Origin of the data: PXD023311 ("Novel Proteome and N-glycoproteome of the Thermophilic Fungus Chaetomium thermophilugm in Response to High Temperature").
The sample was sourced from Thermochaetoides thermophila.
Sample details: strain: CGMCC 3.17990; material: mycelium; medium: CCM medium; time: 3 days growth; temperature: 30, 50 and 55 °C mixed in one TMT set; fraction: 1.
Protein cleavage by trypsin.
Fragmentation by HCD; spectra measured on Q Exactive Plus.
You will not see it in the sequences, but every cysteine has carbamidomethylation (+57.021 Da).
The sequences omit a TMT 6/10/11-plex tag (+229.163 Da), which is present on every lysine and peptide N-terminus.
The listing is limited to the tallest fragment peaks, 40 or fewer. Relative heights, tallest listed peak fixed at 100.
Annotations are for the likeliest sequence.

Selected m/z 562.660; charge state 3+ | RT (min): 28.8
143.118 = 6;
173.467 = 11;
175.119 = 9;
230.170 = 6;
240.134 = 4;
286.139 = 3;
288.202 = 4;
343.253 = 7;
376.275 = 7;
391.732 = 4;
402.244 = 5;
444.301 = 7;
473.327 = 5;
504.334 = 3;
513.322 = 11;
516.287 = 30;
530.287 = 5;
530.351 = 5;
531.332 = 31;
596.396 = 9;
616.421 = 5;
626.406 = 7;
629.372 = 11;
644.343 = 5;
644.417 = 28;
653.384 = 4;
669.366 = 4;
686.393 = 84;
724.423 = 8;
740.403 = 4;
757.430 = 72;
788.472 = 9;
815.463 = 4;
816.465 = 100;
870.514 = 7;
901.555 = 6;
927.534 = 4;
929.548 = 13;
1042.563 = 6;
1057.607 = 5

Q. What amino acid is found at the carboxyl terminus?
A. R, arginine.

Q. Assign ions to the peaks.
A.
y1 +R 175.119
y2 +L 288.202
y3 +N 402.244
y4 +N 516.287
y5 +L 629.372
y6 +G 686.393
y7 +A 757.430
y8 +L 870.514
y9 +G 927.534
y10 +N(+0.98) 1042.563
b1 +I 343.253
b2 +T 444.301
b3 +S 531.332
b4 +L 644.417
b6 +N(+0.98)G 816.465
b7 +L 929.548
b9 +AG 1057.607
y6-NH3 669.366
y7-NH3 740.403
b3-H2O 513.322
b4-H2O 626.406
a4 616.421
a6 788.472
a7 901.555
internal LN(+0.98)G 286.139
intact tag 230.170

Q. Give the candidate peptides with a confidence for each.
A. ITSLN(+0.98)GLAGLNNLR
Certainty: 99%

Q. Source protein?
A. Protein phosphatase 1 regulatory subunit 7 (CTHT_0056940, G0SCE6, Chaetomium thermophilum), residues 253 to 266.

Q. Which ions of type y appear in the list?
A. y1, y2, y3, y4, y5, y6, y7, y8, y9 and y10.

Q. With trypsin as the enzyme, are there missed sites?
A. There are none.

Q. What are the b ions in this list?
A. b1, b2, b3, b4, b6, b7 and b9.